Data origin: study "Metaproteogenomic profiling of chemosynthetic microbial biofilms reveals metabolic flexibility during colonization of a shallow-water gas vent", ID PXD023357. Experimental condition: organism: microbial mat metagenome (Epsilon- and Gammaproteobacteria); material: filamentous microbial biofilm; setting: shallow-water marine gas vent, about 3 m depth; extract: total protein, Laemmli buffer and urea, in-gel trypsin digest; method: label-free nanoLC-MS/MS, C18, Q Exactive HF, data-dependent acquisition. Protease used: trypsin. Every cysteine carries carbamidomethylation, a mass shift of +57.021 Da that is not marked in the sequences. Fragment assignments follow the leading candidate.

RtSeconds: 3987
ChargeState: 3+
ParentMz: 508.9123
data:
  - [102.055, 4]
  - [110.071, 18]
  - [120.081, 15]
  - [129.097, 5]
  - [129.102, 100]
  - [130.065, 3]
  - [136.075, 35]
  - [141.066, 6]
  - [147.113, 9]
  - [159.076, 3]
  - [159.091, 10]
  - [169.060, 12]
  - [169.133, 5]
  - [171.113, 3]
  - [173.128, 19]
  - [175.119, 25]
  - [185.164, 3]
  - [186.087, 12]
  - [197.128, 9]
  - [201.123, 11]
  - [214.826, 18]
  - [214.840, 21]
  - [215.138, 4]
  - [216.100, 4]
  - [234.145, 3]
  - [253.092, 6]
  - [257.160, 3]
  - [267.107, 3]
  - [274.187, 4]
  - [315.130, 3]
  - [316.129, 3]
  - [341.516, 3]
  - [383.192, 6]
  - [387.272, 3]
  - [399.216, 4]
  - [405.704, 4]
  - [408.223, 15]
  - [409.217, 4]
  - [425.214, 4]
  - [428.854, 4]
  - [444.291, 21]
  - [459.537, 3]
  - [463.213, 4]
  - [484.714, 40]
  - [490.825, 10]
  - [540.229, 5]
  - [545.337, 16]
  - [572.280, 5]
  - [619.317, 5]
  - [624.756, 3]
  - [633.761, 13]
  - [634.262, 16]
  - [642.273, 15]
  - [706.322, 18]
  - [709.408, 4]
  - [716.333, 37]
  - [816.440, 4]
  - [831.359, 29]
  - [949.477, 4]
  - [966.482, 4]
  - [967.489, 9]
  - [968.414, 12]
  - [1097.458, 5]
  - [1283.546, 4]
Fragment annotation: 484.71 [y8^2+], 716.33 [y6], 136.08 [Y immonium], 831.36 [y7], 175.12 [y1], 706.32 [y11^2+], 110.07 [H immonium], 634.26 [y10-17^2+ M+1], 642.27 [y10^2+], 120.08 [F immonium], 633.76 [y10-17^2+], 968.41 [y8], 159.09 [W immonium], 253.09 [int. HD], 1097.46 [y9], 572.28 [y4], 540.23 [y9-18^2+], 425.21 [y3], 1283.55 [y10], 102.06 [E immonium], 267.11 [int. EH], 316.13 [int. WE]
Best match: IKWEHDGSFSYR
Conf.: 0.99
Modified residues: none | Chemical formula: C70H97N19O20 | Monoisotopic mass: 1523.7157 Da | Mass error: -0.4 ppm | Backbone bonds with an ion: 9 of 11 | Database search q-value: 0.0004 | Stretches of unproven order: G7-S8, S10-Y11